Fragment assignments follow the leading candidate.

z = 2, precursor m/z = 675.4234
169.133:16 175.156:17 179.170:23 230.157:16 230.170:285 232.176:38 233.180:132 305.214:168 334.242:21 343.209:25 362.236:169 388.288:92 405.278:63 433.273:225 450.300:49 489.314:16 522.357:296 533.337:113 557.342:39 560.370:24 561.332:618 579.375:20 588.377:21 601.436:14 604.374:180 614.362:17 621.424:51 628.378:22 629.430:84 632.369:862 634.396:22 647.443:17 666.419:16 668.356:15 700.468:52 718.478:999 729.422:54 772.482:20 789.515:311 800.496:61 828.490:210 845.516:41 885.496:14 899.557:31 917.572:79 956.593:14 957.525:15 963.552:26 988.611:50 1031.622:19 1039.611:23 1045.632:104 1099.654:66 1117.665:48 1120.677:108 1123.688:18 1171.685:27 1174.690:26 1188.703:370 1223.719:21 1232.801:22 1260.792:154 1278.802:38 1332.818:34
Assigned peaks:
522.36	y2
621.42	y3
718.48	y4
789.52	y5
917.57	y6
988.61	y7
362.24	b1
433.27	b2
561.33	b3
632.37	b4
729.42	b5
828.49	b6
1260.79	b7
700.47	y4-H2O
772.48	y5-NH3
614.36	b4-H2O
334.24	a1
405.28	a2
533.34	a3
604.37	a4
800.50	a6
1232.80	a7
666.42	precursor-H2O^2
629.43	internal PVK(tmtpro)
305.21	intact tag
Best match: (tmtpro)-GAQAPVK(tmtpro)A, near certain
Mods: a TMTpro tag on the N-terminus and a TMTpro tag on K7
Elemental formula: C48[13C]14H106N12[15N]4O16
Monoisotopic mass: 1348.8324 Da
Share of listed intensity explained: 72%
Cleavages seen: 7 of 7
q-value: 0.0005
Observed mass: 1348.832 Da
Residues the ladder does not order: none

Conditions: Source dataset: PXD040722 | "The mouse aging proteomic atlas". The sample was taken from Mus musculus. Experimental condition: strain: C57BL/6J; genotype: wild type; mixed in run: ages 6, 15, 24 and 30 months. enzyme=trypsin. The measurements were made on Orbitrap Fusion Lumos.